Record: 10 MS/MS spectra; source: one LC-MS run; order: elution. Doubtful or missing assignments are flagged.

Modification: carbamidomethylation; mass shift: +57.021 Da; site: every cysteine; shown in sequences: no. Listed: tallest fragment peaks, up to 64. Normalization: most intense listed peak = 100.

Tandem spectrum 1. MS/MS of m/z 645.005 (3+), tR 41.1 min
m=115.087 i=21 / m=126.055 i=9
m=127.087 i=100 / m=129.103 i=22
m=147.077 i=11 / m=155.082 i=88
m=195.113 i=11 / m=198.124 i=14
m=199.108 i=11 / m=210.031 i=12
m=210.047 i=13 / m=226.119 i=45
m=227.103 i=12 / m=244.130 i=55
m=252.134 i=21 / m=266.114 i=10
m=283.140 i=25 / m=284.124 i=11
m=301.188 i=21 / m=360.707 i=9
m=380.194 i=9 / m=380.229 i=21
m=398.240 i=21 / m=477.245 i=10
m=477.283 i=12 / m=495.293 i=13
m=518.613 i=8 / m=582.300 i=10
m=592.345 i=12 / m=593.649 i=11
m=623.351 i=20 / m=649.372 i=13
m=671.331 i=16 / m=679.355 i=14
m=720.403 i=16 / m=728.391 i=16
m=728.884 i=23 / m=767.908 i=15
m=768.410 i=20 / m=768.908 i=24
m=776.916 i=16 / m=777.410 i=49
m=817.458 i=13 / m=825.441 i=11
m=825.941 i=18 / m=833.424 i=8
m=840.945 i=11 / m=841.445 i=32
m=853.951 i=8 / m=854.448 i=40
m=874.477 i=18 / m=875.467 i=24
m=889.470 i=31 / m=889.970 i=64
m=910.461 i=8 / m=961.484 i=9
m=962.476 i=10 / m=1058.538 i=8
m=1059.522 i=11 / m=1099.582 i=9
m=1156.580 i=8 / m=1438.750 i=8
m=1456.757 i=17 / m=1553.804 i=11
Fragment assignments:
y1-H2O+ 129.103
a2+ 198.124
b2+ 226.119
GPP internal 252.134
b3-NH3+ 266.114
b3+ 283.140
PQ(deam)G internal 284.124
y3+ 301.188
b4+ 380.194
y4-H2O+ 380.229
y4+ 398.240
b5+ 477.245
y5+ 495.293
y6+ 592.345
y7+ 649.372
b14++ 671.331
y15++ 728.884
y16++ 777.410
y17++ 825.941
y18++ 854.448
y9+ 874.477
b11+ 1059.522
y11-NH3+ 1099.582
b12+ 1156.580
y15+ 1456.757
y16+ 1553.804
Peptide matches:
1. PQGPPPQ(deam)GGNKPQGPPPPGK (prob. 45%)
2. PQGPPPQGGN(deam)KPQGPPPPGK (prob. 40%)
3. PQGPPPQGGNKPQ(deam)GPPPPGK (prob. 10%)

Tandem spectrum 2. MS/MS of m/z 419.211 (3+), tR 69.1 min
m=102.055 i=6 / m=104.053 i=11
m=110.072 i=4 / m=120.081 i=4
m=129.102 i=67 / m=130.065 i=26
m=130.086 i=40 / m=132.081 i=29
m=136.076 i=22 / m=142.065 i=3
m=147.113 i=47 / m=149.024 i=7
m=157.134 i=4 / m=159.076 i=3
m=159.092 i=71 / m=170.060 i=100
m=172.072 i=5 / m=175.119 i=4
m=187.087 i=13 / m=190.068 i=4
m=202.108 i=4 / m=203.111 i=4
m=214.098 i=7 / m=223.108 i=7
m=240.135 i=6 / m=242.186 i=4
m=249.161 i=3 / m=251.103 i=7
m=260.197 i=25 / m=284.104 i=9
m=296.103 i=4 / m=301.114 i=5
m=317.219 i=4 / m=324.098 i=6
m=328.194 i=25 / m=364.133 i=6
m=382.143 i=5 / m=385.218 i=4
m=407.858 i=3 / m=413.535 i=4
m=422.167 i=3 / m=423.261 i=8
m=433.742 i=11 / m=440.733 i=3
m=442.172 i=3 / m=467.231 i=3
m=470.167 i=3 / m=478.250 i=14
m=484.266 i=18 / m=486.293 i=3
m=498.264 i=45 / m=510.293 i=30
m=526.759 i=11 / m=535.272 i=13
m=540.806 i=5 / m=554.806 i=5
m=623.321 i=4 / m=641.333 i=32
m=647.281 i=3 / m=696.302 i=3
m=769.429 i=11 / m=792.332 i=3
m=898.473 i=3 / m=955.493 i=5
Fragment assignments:
E immonium 102.055
M immonium 104.053
y1-H2O+ 129.102
y1-NH3+ 130.086
Y immonium 136.076
y1+ 147.113
W immonium 159.092
NG internal 172.072
SY-CO internal 223.108
y2-H2O+ 242.186
SY internal 251.103
y2+ 260.197
b2-NH3+ 284.104
NGE internal 301.114
MSY-H2O internal 364.133
MSY internal 382.143
y6++ 385.218
parent-NH3+++ 413.535
y3+ 423.261
y7-H2O++ 440.733
b4-NH3+ 470.167
y8++ 478.250
y4+ 510.293
y9-NH3++ 526.759
y9++ 535.272
y5-H2O+ 623.321
y5+ 641.333
y6+ 769.429
y7+ 898.473
y8+ 955.493
Peptide matches:
1. WNGEKMSYLK (prob. 99%)
Modified residues: none
Molecular formula: C57H86N14O16S
Residues whose order the peaks leave open: none

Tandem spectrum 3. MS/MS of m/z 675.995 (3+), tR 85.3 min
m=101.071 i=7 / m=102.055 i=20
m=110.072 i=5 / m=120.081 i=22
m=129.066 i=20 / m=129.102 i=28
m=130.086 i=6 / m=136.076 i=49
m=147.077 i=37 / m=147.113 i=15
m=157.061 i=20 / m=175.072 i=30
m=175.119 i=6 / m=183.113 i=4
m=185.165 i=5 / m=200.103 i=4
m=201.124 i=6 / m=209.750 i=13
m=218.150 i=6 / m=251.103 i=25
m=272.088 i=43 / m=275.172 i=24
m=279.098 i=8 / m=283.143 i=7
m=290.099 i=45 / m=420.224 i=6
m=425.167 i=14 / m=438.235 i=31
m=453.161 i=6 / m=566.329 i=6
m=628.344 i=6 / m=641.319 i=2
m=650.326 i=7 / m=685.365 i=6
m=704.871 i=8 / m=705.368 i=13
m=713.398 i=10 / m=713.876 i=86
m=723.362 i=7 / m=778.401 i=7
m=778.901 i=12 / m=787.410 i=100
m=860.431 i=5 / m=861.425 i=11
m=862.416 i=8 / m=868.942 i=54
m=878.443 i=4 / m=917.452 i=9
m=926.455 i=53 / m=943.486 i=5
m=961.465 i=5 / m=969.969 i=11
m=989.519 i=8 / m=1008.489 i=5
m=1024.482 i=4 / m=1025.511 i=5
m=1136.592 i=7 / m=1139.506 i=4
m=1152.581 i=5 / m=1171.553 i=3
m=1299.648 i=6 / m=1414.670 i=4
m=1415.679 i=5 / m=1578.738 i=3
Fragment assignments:
GA-CO internal 101.071
E immonium 102.055
F immonium 120.081
GA internal 129.066
y1-H2O+ 129.102
y1-NH3+ 130.086
Y immonium 136.076
a2+ 147.077
y1+ 147.113
b2-H2O+ 157.061
b2+ 175.072
y2-NH3+ 201.124
y2+ 218.150
DY-CO internal 251.103
b3-H2O+ 272.088
y3+ 275.172
DY internal 279.098
b3+ 290.099
y4-H2O+ 420.224
a4+ 425.167
y4+ 438.235
b4+ 453.161
y5+ 566.329
y11++ 628.344
y12++ 685.365
y13-H2O++ 704.871
y13-NH3++ 705.368
y6+ 713.398
y13++ 713.876
y14-H2O++ 778.401
y14-NH3++ 778.901
y14++ 787.410
y15-NH3++ 860.431
y15++ 868.942
y16-H2O++ 917.452
y16++ 926.455
y8+ 943.486
y17-NH3++ 961.465
y17++ 969.969
Peptide matches:
1. SSDYFGNGRVTEFKYGAK (prob. 99%)
Modified residues: none
Molecular formula: C91H132N24O29
Residues whose order the peaks leave open: G8-V10, T11-E12

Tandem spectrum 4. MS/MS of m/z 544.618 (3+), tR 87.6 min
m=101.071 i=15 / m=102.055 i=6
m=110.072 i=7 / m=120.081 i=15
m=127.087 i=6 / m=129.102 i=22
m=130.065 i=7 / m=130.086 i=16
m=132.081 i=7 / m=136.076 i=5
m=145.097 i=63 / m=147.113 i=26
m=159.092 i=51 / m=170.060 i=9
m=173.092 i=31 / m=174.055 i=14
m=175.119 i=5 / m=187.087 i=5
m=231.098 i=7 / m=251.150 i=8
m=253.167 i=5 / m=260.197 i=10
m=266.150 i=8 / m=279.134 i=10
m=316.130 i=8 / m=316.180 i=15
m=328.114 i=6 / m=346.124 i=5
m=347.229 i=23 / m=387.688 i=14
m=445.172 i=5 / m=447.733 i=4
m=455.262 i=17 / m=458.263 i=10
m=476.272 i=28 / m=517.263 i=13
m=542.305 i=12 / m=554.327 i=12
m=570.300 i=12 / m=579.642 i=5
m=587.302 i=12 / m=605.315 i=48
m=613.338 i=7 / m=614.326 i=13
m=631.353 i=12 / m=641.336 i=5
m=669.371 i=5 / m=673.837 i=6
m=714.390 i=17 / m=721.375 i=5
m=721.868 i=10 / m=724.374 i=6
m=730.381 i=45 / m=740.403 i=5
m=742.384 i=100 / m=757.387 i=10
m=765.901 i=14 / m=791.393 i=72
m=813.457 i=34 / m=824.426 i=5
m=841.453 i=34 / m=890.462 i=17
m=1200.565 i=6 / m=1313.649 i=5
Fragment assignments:
Q immonium 101.071
E immonium 102.055
y1-H2O+ 129.102
y1-NH3+ 130.086
a2+ 145.097
y1+ 147.113
W immonium 159.092
b2+ 173.092
y2+ 260.197
WE internal 316.130
EES-H2O internal 328.114
EES internal 346.124
y3+ 347.229
y6-NH3++ 387.688
WEE internal 445.172
y4-H2O+ 458.263
y4+ 476.272
y5-H2O+ 587.302
y5+ 605.315
b6+ 614.326
y11++ 673.837
a7+ 714.390
y12-H2O++ 721.375
y12-NH3++ 721.868
b7-H2O+ 724.374
y12++ 730.381
b7+ 742.384
y13-NH3++ 757.387
y13++ 765.901
y6+ 791.393
a8+ 813.457
b8-NH3+ 824.426
b8+ 841.453
y7+ 890.462
Peptide matches:
1. TAIRN(deam)GQVWEESLK (prob. 95%)
Modified residues: deamidation on N5
Molecular formula: C71H114N20O24
Residues whose order the peaks leave open: R4-G6

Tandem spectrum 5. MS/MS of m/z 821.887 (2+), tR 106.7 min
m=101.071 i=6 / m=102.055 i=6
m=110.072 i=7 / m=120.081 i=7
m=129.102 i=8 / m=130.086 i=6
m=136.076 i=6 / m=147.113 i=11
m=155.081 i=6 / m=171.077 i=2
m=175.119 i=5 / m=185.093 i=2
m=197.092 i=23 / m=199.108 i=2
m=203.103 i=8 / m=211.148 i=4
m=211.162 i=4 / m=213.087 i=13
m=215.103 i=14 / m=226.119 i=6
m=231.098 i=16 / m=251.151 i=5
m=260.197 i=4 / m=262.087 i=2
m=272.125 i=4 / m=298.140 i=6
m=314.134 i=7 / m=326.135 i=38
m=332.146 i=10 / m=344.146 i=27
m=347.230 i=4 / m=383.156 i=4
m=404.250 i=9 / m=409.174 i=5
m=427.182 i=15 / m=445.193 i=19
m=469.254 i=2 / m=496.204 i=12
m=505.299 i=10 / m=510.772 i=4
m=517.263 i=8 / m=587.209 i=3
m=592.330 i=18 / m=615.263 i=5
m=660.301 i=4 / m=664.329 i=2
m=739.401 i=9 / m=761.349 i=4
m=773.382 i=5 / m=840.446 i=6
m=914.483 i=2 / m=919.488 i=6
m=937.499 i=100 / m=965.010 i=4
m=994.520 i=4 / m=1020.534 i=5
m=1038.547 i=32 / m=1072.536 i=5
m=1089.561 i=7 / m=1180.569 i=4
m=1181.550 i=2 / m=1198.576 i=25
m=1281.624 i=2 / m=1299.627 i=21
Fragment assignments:
Q immonium 101.071
F immonium 120.081
y1-H2O+ 129.102
y1-NH3+ 130.086
y1+ 147.113
TP internal 199.108
y2+ 260.197
TC internal 262.087
y3+ 347.230
y4+ 404.250
y9++ 469.254
y5+ 505.299
y10-H2O++ 510.772
y6+ 592.330
y7+ 739.401
y8+ 840.446
y9-H2O+ 919.488
y9+ 937.499
y10-H2O+ 1020.534
y10+ 1038.547
y11-H2O+ 1180.569
y11-NH3+ 1181.550
y11+ 1198.576
y12-H2O+ 1281.624
y12+ 1299.627
Peptide matches:
1. (carb)-ATQTCTPTFSTGSIK (prob. 90%)
Modified residues: carbamylation on the N-terminus
Molecular formula: C68H111N19O26S
Residues whose order the peaks leave open: A1-Q3

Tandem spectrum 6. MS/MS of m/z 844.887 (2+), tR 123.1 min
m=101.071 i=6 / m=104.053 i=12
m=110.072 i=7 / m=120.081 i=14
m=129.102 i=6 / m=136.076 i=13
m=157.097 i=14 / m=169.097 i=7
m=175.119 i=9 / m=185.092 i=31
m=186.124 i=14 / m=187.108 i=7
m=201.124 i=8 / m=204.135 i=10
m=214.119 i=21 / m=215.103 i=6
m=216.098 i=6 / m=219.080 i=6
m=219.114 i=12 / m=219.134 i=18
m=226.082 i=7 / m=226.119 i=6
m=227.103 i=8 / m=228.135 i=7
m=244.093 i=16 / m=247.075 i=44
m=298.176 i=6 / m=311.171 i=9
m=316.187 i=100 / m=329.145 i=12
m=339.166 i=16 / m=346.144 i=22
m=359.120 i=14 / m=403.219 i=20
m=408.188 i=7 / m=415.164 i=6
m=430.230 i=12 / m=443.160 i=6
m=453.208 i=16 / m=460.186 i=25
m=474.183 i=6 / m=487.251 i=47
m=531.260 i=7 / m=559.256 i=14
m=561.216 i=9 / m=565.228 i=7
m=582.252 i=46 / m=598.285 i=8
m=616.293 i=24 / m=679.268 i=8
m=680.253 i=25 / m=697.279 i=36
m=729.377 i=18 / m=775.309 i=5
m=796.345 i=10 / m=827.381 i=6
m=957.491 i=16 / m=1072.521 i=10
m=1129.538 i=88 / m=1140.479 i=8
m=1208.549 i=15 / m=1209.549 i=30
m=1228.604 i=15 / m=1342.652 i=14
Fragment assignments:
M immonium 104.053
y1-H2O+ 129.102
y2-H2O+ 186.124
y2-NH3+ 187.108
y2+ 204.135
a2+ 219.080
b2+ 247.075
DVN internal 329.145
b3+ 346.144
y4+ 430.230
b4-NH3+ 443.160
b4+ 460.186
y5+ 487.251
a5+ 531.260
b5+ 559.256
y6-H2O+ 598.285
y6+ 616.293
y7+ 729.377
y8-NH3+ 827.381
y9+ 957.491
y10+ 1072.521
y11+ 1129.538
y12+ 1228.604
y13+ 1342.652
Peptide matches:
1. MDVNVGDIDIEGPEGK at M+1 (prob. 90%)
Modified residues: none
Molecular formula: C70H114N18O28S
Residues whose order the peaks leave open: M1-D2, I8-D9, P13-E14, G15-K16

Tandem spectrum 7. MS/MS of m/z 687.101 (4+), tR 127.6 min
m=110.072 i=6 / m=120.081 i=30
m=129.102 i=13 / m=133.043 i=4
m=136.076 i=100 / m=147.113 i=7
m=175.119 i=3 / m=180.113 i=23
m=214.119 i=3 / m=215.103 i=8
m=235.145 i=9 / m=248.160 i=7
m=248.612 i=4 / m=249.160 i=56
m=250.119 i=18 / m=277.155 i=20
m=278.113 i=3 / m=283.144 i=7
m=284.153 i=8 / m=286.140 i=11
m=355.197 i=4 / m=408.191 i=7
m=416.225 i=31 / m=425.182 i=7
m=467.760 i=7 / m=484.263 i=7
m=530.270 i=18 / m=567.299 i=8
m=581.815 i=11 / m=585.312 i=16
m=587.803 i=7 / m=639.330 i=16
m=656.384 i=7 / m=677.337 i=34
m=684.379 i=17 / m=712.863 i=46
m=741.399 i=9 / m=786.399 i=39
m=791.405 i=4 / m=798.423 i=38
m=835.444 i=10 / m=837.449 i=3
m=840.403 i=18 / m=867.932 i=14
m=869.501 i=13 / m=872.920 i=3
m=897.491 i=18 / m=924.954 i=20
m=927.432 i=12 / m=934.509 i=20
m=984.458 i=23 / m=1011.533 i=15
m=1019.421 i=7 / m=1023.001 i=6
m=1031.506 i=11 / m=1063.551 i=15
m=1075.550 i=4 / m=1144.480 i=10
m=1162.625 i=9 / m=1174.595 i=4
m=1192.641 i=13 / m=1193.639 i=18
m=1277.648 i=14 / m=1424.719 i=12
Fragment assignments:
F immonium 120.081
y1-H2O+ 129.102
C(cam) immonium 133.043
Y immonium 136.076
y1+ 147.113
VN internal 214.119
DV internal 215.103
y2+ 248.160
NY-CO internal 250.119
NY internal 278.113
b5-H2O++ 284.153
EVG internal 286.140
y3+ 408.191
NYF internal 425.182
y8++ 467.760
b4+ 484.263
b5-H2O+ 567.299
y10++ 581.815
b5+ 585.312
b11++ 587.803
y11++ 639.330
a6+ 656.384
b6+ 684.379
y12++ 712.863
b7+ 741.399
y13++ 786.399
b8+ 798.423
y7+ 835.444
y14++ 867.932
b9+ 897.491
y15++ 924.954
y8+ 934.509
b10+ 1011.533
y18-NH3++ 1023.001
y18++ 1031.506
y9+ 1063.551
y10+ 1162.625
b11+ 1174.595
y11+ 1277.648
y12+ 1424.719
Peptide matches:
1. ARQQTVGGVNYFFDVEVGRTICTK (prob. 99%)
Modified residues: only the fixed ones
Molecular formula: C120H189N35O37S
Residues whose order the peaks leave open: A1-Q4, G18-I21

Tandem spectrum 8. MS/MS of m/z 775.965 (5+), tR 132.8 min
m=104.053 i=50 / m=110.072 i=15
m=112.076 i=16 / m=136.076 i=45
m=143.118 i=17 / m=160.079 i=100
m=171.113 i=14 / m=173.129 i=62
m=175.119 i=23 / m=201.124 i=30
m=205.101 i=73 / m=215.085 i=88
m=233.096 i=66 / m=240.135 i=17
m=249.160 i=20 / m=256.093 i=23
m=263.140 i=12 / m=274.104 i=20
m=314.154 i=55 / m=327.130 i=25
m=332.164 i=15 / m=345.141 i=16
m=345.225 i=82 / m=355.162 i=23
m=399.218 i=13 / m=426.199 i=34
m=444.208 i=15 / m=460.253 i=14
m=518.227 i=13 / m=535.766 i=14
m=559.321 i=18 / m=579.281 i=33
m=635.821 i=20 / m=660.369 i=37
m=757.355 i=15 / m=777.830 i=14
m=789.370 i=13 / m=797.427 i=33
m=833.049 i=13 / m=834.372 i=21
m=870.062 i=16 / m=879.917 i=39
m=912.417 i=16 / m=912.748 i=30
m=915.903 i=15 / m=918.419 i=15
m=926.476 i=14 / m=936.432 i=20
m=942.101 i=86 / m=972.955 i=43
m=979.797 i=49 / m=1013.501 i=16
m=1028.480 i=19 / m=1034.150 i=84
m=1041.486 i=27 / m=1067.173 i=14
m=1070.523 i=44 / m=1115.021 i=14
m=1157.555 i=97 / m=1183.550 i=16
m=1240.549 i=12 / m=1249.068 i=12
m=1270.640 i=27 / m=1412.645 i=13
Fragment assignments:
M immonium 104.053
H immonium 110.072
Y immonium 136.076
VA-CO internal 143.118
VA internal 171.113
TV-CO internal 173.129
y1+ 175.119
TV internal 201.124
a2+ 205.101
b2-H2O+ 215.085
b2+ 233.096
DGT-H2O internal 256.093
VY internal 263.140
DGT internal 274.104
b3-H2O+ 314.154
b3+ 332.164
ADGT internal 345.141
y3+ 345.225
y7++ 399.218
y4+ 460.253
b5+ 518.227
y10++ 535.766
y5+ 559.321
y11++ 579.281
y12++ 635.821
y6+ 660.369
b8-H2O+ 757.355
y22+++ 789.370
y7+ 797.427
y23+++ 833.049
y18++ 879.917
y25+++ 918.419
y8+ 926.476
y26+++ 942.101
y19++ 972.955
y27+++ 979.797
y9+ 1013.501
y28+++ 1034.150
y20++ 1041.486
y29+++ 1067.173
y10+ 1070.523
y21++ 1115.021
y11+ 1157.555
y22++ 1183.550
y23-NH3++ 1240.549
y23++ 1249.068
y12+ 1270.640
y26++ 1412.645
Peptide matches:
1. MTVADGTVYIAQQMHFHWGGASSEISGSEHTVDGIR at M+1 (prob. 85%)
Modified residues: none
Molecular formula: C167H252N48O55S2
Residues whose order the peaks leave open: M1-T2, A4-D5, G6-T7, G19-E24, G34-I35

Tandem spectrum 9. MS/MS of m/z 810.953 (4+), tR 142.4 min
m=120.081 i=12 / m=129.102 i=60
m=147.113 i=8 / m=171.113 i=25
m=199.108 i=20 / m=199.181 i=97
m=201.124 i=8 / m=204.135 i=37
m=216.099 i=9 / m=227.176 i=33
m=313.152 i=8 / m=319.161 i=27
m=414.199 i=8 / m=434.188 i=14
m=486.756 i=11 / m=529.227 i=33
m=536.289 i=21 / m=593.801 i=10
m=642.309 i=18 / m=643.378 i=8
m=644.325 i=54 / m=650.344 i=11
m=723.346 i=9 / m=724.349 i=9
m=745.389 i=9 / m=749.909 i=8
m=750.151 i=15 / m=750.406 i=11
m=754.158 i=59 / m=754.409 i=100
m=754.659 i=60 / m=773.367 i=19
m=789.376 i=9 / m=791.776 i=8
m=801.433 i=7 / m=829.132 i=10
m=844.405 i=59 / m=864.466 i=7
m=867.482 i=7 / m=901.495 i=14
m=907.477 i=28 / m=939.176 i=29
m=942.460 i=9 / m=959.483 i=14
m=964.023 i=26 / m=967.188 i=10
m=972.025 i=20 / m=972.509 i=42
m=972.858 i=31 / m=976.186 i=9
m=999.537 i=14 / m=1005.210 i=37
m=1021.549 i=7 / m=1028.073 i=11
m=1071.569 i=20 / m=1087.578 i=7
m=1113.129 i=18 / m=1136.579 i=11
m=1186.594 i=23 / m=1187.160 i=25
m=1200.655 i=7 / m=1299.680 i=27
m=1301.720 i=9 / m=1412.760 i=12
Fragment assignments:
F immonium 120.081
y1-H2O+ 129.102
y1+ 147.113
GL internal 171.113
PT internal 199.108
a2+ 199.181
IS internal 201.124
y2+ 204.135
TN internal 216.099
b2+ 227.176
PTN internal 313.152
y3+ 319.161
PTNT internal 414.199
y4+ 434.188
y9++ 486.756
PTNTD internal 529.227
y10++ 536.289
y11++ 593.801
PTNTDI internal 642.309
y6+ 644.325
y12++ 650.344
y28++++ 754.158
y28++++ isotope 754.409
y28++++ 2nd isotope 754.659
y7+ 773.367
y23+++ 829.132
y8+ 844.405
y24+++ 867.482
y17++ 907.477
y26+++ 939.176
y18++ 964.023
y9+ 972.509
y27+++ 972.858
y28+++ 1005.210
y19++ 1028.073
y10+ 1071.569
y21++ 1113.129
y11+ 1186.594
y12+ 1299.680
y13+ 1412.760
Peptide matches:
1. LLPTNTDIFGLKISNSLILDVKAEPIDDGK at M+1 (prob. 90%)
Modified residues: none
Molecular formula: C146H243N35O47
Residues whose order the peaks leave open: N5-T6, I8-F9, G10-L11, S14-L17, P25-I26

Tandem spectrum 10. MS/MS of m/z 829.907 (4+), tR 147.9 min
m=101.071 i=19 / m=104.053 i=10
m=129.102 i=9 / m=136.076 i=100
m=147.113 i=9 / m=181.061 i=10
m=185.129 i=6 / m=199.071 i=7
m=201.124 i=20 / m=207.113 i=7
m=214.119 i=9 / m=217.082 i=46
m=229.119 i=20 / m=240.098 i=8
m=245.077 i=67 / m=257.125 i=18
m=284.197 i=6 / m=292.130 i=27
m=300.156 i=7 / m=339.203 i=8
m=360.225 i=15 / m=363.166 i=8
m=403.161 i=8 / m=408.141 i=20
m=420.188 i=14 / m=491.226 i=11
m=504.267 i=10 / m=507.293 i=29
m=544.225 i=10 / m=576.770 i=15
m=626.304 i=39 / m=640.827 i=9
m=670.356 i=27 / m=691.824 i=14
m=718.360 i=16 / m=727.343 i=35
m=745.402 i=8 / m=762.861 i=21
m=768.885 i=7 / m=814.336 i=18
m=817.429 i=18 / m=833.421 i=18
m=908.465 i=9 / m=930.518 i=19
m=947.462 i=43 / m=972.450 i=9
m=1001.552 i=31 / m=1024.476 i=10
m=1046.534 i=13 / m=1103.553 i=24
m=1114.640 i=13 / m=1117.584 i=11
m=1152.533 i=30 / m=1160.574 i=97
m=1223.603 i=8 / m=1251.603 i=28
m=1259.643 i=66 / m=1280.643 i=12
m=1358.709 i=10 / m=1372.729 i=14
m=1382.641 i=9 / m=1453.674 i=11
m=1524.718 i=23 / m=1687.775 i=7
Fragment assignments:
Q immonium 101.071
M immonium 104.053
y1-H2O+ 129.102
Y immonium 136.076
y1+ 147.113
VN internal 214.119
a2+ 217.082
b2+ 245.077
QQ internal 257.125
YQ internal 292.130
PLQ internal 339.203
y3+ 360.225
AYQ internal 363.166
b3+ 408.141
YQQ internal 420.188
AYQQ internal 491.226
y4+ 507.293
b9++ 576.770
b10++ 626.304
y5+ 670.356
b11++ 691.824
b12++ 727.343
b13++ 762.861
b6+ 814.336
y6+ 833.421
y7+ 947.462
b16++ 972.450
b8+ 1024.476
y8+ 1046.534
y9+ 1103.553
b9+ 1152.533
y10+ 1160.574
a10+ 1223.603
b10+ 1251.603
y11+ 1259.643
y12+ 1372.729
b11+ 1382.641
b12+ 1453.674
b13+ 1524.718
b14+ 1687.775
Peptide matches:
1. DEYYSRPLQVMAAYQQIVGGVNYYFNVK at M+1 (prob. 65%)
2. DEYYSRPLQVMAAYQ(deam)QIVGGVNYYFNVK (prob. 15%)
3. DEYYSRPLQVMAAYQQ(deam)IVGGVNYYFNVK (prob. 10%)

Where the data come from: Species of origin: Homo sapiens. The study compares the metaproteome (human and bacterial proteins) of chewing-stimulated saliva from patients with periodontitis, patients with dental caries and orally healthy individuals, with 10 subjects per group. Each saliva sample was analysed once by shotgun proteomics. Proteins were proteolysed with trypsin. Fragmented using HCD.